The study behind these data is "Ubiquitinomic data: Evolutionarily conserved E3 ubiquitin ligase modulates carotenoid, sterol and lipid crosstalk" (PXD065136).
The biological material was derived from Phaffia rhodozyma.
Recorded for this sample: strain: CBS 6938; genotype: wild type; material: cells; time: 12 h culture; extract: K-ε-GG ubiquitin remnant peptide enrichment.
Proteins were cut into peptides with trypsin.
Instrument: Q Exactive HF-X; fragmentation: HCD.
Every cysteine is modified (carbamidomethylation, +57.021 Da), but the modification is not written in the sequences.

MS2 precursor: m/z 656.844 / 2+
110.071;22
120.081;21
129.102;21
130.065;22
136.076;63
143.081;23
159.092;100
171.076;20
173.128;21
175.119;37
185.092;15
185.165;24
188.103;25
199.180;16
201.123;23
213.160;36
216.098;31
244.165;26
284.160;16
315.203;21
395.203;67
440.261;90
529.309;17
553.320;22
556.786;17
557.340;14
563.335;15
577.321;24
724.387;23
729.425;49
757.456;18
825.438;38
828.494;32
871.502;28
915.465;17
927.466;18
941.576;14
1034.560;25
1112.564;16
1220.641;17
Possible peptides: {"VTTWTFHPPAR": 0.99}
Bond coverage: 6 of 10; Protein: Oligoketide cyclase/lipid transport protein (A0A0F7SNI0); Position in protein: 147-157; Cleavage: one end was not made by the enzyme; Order not fixed by the main ion series: V1-T2, T3-W4, P8-A10
Ions assigned:
110.071;22 <Imm-H>
120.081;21 <Imm-F>
129.102;21 <?>
130.065;22 <?>
136.076;63 <?>
143.081;23 <?>
159.092;100 <Imm-W>
171.076;20 <?>
173.128;21 <a2>
175.119;37 <y1>
185.092;15 <?>
185.165;24 <?>
188.103;25 <?>
199.180;16 <?>
201.123;23 <b2>
213.160;36 <?>
216.098;31 <?>
244.165;26 <?>
284.160;16 <b3-H2O>
315.203;21 <?>
395.203;67 <?>
440.261;90 <y4>
529.309;17 <?>
553.320;22 <?>
556.786;17 <y9++>
557.340;14 <?>
563.335;15 <?>
577.321;24 <y5>
724.387;23 <y6>
729.425;49 <?>
757.456;18 <?>
825.438;38 <y7>
828.494;32 <?>
871.502;28 <?>
915.465;17 <?>
927.466;18 <?>
941.576;14 <?>
1034.560;25 <?>
1112.564;16 <y9>
1220.641;17 <?>